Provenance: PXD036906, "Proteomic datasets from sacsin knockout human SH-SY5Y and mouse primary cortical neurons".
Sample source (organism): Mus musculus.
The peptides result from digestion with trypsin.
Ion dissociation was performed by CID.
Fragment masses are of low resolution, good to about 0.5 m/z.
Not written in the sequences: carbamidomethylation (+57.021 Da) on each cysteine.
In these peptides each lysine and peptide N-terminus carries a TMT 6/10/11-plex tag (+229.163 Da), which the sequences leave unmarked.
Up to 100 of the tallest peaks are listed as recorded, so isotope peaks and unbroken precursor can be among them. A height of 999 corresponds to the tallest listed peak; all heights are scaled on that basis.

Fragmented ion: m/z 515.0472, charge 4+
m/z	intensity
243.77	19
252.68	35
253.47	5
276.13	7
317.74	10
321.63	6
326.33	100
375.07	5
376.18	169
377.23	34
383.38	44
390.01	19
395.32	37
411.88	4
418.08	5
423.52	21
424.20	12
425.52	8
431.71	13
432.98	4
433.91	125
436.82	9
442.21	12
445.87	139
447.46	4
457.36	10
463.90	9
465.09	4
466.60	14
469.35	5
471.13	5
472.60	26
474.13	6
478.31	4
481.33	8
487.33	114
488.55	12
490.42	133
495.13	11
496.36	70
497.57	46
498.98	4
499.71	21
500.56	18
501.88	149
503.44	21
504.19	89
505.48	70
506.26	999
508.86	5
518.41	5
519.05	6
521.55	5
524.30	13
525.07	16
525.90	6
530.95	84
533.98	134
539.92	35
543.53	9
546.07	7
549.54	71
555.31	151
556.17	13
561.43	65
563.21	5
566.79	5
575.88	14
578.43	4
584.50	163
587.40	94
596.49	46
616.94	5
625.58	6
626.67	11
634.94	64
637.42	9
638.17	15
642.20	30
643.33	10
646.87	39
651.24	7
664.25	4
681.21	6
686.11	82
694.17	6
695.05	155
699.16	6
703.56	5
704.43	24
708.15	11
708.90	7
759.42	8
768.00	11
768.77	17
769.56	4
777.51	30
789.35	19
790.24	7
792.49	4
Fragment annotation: 376.18 y(1), 504.19 y(2), 252.68 y(2)++, 326.33 y(3)++, 383.38 y(4)++, 433.91 y(5)++, 490.42 y(6)++, 533.98 y(7)++, 584.50 y(8)++, 634.94 y(9)++, 445.87 b(6)++, 539.92 b(8)++, 596.49 b(9)++, 646.87 b(10)++, 777.51 b(12)++, 530.95 b(8)-H2O++, 587.40 b(9)-H2O++, 695.05 b(11)-H2O++, 487.33 y(2)-NH3 or b(7)-H2O++, 377.23 y(1) isotope
Possible sequences:
1) LVAEFTTSLTNFQK [0.99]
Modified residues: only the fixed ones | Chemical formula: C89[13C]8H155N19[15N]2O27 | Theoretical neutral mass: 2056.1610 Da | Precursor mass error: -0.7 ppm | Explained intensity: 43% | Protein match: Syntaxin-7 (Stx7, O70439) | Location: 93-106 | Residues whose order the peaks leave open: L1-F5